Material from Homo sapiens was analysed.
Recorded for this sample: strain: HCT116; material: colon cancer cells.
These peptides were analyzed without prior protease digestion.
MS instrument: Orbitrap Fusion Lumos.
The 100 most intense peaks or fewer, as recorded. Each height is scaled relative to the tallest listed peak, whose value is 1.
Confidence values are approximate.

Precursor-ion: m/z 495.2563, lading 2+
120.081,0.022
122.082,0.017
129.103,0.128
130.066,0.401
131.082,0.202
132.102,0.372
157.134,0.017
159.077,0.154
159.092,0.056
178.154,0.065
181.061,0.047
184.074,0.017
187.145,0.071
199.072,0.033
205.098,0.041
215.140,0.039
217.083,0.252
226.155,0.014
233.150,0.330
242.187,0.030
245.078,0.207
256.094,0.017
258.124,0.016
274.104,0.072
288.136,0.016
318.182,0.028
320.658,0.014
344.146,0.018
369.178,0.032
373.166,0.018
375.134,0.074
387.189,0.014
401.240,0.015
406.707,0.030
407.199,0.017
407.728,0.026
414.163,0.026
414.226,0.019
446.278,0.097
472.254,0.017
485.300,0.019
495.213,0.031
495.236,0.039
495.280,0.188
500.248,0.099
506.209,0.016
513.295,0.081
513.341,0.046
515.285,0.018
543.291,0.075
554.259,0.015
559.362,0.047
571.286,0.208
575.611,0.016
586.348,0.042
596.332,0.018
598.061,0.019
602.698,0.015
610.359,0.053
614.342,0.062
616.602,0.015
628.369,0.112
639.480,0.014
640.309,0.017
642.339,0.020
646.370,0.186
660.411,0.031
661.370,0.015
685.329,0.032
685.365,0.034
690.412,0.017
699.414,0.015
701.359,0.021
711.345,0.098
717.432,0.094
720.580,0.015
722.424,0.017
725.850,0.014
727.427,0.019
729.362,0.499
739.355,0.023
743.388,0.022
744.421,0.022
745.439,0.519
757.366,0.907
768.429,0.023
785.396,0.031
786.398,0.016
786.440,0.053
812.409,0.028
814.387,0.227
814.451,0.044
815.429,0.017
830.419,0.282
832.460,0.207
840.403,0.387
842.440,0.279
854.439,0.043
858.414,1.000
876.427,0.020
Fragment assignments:
- y(1), 132.102
- y(2), 233.150
- y(5), 646.370
- y(6), 745.439
- b(2), 245.078
- b(3), 344.146
- b(4), 500.248
- b(5), 571.286
- b(6), 757.366
- b(7), 858.414
- y(2)-18, 215.140
- y(4)-18, 472.254
- y(6)-18, 727.427
- b(5)-17, 554.259
- b(6)-18, 739.355
- b(7)-18, 840.403
- a(2), 217.083
- a(5), 543.291
- a(7), 830.419
- internal AW, 258.124
- internal WT, 288.136
- internal RAW, 414.226
- internal VRAW, 513.295
- imm(W), 159.092
Rank 1: DEVRAWTI
How sure: firm
PTMs: none | Molecular formula: C44H68N12O14 | Calculated monoisotopic mass: 988.4978 Da | Bond coverage: 6 of 7 | Source protein: Obg-like ATPase 1 (OLA1, Q9NTK5) | Taxon: Homo sapiens | Measured neutral mass: 988.498 Da | Order not fixed by the main ion series: D1-E2
Looks chimeric with: SADGTLKLW [z=2] - b(2) 159.077, y(1) 205.098, b(3) 274.104, y(2) 318.182, y(3) 446.278, y(4) 559.362, y(5) 660.411, y(6) 717.432, b(8) 786.440, y(7) 832.460